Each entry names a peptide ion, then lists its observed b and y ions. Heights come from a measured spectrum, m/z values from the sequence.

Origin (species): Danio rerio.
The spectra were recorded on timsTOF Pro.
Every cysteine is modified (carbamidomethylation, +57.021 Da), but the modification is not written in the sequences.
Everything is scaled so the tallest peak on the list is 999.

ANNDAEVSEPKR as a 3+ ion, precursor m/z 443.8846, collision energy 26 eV
308.674 635 (y5++), 358.208 317 (y6++), 400.267 999 (y3+), 422.730 917 (y7++), 458.248 823 (y8++), 529.309 635 (y4+), 572.783 376 (y10++), 578.267 400 (b11++), 616.341 835 (y5+), 629.805 435 (y11++),
715.410 599 (y6+), 844.452 482 (y7+), 915.489 329 (y8+), 1030.516 259 (y9+)

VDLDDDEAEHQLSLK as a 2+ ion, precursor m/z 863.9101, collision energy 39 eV
260.197 182 (y2+), 328.187 781 (b3+), 347.229 454 (y3+), 443.214 926 (b4+), 460.313 944 (y4+), 558.241 708 (b5+), 588.372 726 (y5+), 673.268 164 (b6+), 725.430 726 (y6+), 802.310 164 (b7+),
854.473 599 (y7+), 873.347 599 (b8+), 925.510 599 (y8+), 1002.390 218 (b9+), 1054.553 999 (y9+), 1139.449 345 (b10+), 1169.580 218 (y10+)

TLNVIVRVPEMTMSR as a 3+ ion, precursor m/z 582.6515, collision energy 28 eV
329.182 376 (b3+), 393.191 608 (y3+), 398.756 652 (b7++), 428.250 709 (b4+), 541.334 159 (b5+), 553.776 869 (y9++), 603.310 999 (y10++), 625.280 145 (y5+), 659.852 622 (y11++), 709.386 970 (y12++),
754.322 434 (y6+), 766.408 984 (y13++), 851.375 174 (y7+)

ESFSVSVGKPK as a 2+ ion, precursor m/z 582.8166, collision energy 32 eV
244.166 612 (y2+), 372.261 725 (y3+), 429.282 338 (y4+), 451.182 483 (b4+), 528.350 435 (y5+), 550.251 741 (b5+), 615.382 564 (y6+), 714.451 999 (y7+), 801.483 822 (y8+), 948.551 290 (y9+)

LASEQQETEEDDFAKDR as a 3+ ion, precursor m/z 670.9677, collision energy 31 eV
272.160 480 (b3+), 290.146 617 (y2+), 401.203 539 (b4+), 418.241 598 (y3+), 433.704 215 (y7++), 489.278 460 (y4+), 498.225 598 (y8++), 529.262 470 (b5+), 562.746 392 (y9++), 613.270 558 (y10++),
636.346 186 (y5+), 657.320 372 (b6+), 677.792 696 (y11++), 741.821 999 (y12++), 751.373 98 (y6+), 786.363 176 (b7+), 805.850 480 (y13++), 861.379 500 (b15++), 866.400 431 (y7+), 870.371 470 (y14++),
887.411 88 (b8+), 913.887 901 (y15++), 949.406 598 (y16++), 995.443 509 (y8+), 1124.485 372 (y9+), 1225.533 392 (y10+)

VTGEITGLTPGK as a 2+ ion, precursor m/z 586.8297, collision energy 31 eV
204.134 702 (y2+), 258.145 218 (b3+), 301.187 999 (y3+), 387.187 257 (b4+), 402.235 386 (y4+), 500.271 297 (b5+), 515.319 356 (y5+), 572.340 682 (y6+), 601.319 287 (b6+), 658.341 257 (b7+),
673.388 801 (y7+), 786.472 811 (y8+), 872.472 89 (b9+), 972.536 109 (y10+), 1073.584 514 (y11+)

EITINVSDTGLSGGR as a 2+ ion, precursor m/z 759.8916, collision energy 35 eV
232.140 510 (y2+), 243.134 427 (b2+), 289.162 270 (y3+), 344.182 458 (b3+), 376.194 385 (y4+), 457.266 843 (b4+), 489.278 239 (y5+), 546.299 895 (y6+), 571.309 666 (b5+), 647.347 718 (y7+),
670.377 645 (b6+), 757.409 208 (b7+), 762.374 656 (y8+), 849.406 989 (y9+), 872.436 239 (b8+), 948.474 708 (y10+), 973.484 219 (b9+), 1030.505 208 (b10+), 1062.517 999 (y11+), 1175.601 385 (y12+),
1276.649 114 (y13+)

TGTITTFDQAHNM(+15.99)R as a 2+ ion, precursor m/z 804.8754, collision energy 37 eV
260.124 899 (b3+), 322.154 737 (y2+), 373.208 599 (b4+), 436.197 724 (y3+), 474.256 587 (b5+), 573.256 974 (y4+), 575.304 512 (b6+), 644.293 500 (y5+), 722.372 375 (b7+), 772.352 612 (y6+),
837.399 287 (b8+), 887.379 999 (y7+), 965.457 624 (b9+), 1034.447 450 (y8+), 1036.495 112 (b10+), 1135.495 275 (y9+), 1173.553 250 (b11+), 1236.543 362 (y10+), 1287.596 462 (b12+)

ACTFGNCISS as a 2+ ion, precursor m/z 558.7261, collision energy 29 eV
193.082 737 (y2+), 232.075 125 (b2+), 306.166 300 (y3+), 333.123 287 (b3+), 466.197 949 (y4+), 480.191 799 (b4+), 537.213 999 (b5+), 580.240 287 (y5+), 651.255 450 (b6+), 784.329 112 (y7+),
811.286 300 (b7+)

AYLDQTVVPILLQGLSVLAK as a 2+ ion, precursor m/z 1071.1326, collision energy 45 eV
331.234 188 (y3+), 463.219 406 (b4+), 517.334 178 (y5+), 591.277 346 (b5+), 687.440 109 (y7+), 692.325 999 (b6+), 791.393 485 (b7+), 815.499 554 (y8+), 890.462 257 (b8+), 928.583 257 (y9+),
987.515 129 (b9+), 1041.667 99 (y10+), 1251.803 406 (y12+), 1350.872 89 (y13+), 1449.940 109 (y14+)

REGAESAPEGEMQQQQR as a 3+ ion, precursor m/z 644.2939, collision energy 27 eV
175.119 82 (y1+), 280.151 67 (y4++), 286.151 50 (b2+), 303.178 178 (y2+), 315.646 91 (b6++), 343.172 66 (b3+), 344.180 86 (y5++), 351.164 125 (b7++), 399.691 113 (b8++), 409.701 174 (y6++),
414.210 107 (b4+), 431.236 365 (y3+), 464.212 137 (b9++), 474.222 19 (y7++), 492.723 186 (b10++), 502.733 201 (y8++), 543.252 94 (b5+), 557.244 208 (b11++), 559.295 420 (y4+), 567.254 32 (y9++),
615.780 589 (y10++), 622.764 123 (b12++), 630.284 205 (b6+), 651.299 43 (y11++), 686.794 70 (b13++), 687.353 325 (y5+), 694.815 31 (y12++), 701.321 999 (b7+), 750.823 54 (b14++), 759.336 50 (y13++),
798.374 32 (b8+), 814.852 84 (b15++), 818.394 170 (y6+), 823.365 40 (y15++), 878.881 60 (b16++), 927.417 99 (b9+), 947.436 56 (y7+), 984.438 79 (b10+), 1004.458 94 (y8+), 1113.481 43 (b11+),
1133.500 36 (y9+), 1230.553 16 (y10+), 1244.521 97 (b12+)